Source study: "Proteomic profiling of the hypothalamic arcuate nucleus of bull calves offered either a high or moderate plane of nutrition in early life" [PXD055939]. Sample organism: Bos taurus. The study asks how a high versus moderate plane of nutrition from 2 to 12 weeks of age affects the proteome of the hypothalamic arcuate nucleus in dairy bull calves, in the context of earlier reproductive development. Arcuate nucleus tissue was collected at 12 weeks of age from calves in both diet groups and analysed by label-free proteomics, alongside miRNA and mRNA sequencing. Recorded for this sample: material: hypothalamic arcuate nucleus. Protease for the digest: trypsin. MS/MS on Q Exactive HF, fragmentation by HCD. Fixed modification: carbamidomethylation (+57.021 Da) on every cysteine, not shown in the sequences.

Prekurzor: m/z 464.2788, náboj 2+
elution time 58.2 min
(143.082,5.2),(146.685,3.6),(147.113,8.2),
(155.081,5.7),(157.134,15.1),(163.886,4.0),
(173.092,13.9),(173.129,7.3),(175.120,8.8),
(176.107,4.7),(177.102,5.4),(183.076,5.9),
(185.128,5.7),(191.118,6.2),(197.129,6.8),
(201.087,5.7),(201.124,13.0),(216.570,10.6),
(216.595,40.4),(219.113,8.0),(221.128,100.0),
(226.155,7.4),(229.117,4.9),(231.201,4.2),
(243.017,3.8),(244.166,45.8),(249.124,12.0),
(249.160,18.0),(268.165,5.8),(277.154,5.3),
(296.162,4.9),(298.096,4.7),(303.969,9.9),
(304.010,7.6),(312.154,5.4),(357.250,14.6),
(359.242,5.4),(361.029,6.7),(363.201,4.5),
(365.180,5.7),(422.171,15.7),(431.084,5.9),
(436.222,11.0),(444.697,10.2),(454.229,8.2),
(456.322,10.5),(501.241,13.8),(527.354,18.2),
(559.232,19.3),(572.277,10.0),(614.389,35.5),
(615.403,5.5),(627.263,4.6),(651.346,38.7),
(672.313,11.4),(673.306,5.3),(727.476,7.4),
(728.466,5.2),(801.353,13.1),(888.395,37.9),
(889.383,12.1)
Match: EALSAVLPK [99%]
Chemical formula: C42H74N10O13; Calculated mass: 926.5437 Da; Error: -0.7 ppm; Explained intensity: 24%; Bonds covered: 7 of 8; Source protein: cGMP-dependent 3',5'-cyclic phosphodiesterase (PDE2A, P14099); Organism: Bos taurus; Residues whose order the peaks leave open: E1-A2
Fragment ions: y2 = 244.166, y6 = 614.389, y5 = 527.354, y3 = 357.250, a2 = 173.092, y4 = 456.322, y1 = 147.113, b5-H2O = 454.229, y2-H2O = 226.155, y7 = 727.476, b2-H2O = 183.076, b2 = 201.087, b3-H2O = 296.162